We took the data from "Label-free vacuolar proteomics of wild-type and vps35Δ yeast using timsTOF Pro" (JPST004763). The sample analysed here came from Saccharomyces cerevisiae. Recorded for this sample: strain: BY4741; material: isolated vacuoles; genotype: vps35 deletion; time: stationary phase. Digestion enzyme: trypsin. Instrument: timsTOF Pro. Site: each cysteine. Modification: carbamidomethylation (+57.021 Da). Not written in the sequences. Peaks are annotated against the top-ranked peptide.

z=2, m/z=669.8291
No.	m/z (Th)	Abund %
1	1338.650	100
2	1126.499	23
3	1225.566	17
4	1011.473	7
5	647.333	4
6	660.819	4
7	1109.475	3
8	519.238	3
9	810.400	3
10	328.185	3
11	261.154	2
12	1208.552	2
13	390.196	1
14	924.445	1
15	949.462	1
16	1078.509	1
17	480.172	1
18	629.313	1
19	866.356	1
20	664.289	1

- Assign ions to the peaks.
  * 261.15 = y2
* 328.19 = b3
* 390.20 = y3
* 480.17 = int DSNY
* 519.24 = y4
* 629.31 = y5-H2O
* 647.33 = y5
* 660.82 = prec-H2O^2
* 810.40 = y6
* 924.45 = y7
* 949.46 = b8
* 1011.47 = y8
* 1078.51 = b9
* 1109.48 = y9-NH3
* 1126.50 = y9
* 1208.55 = y10-NH3
* 1225.57 = y10
* 1338.65 = prec

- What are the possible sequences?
  IVDSNYKEENK
Estimated probability: 99%

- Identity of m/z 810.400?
  The peak at m/z 810.400 comes from y6, that is, the last 6 residues (YKEENK), charge 1+.

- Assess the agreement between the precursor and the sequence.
  The calculated m/z is 669.8304, so the error is -2.0 ppm.

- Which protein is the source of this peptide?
  Protein SSO1 (SSO1, P32867), residues 131 to 141.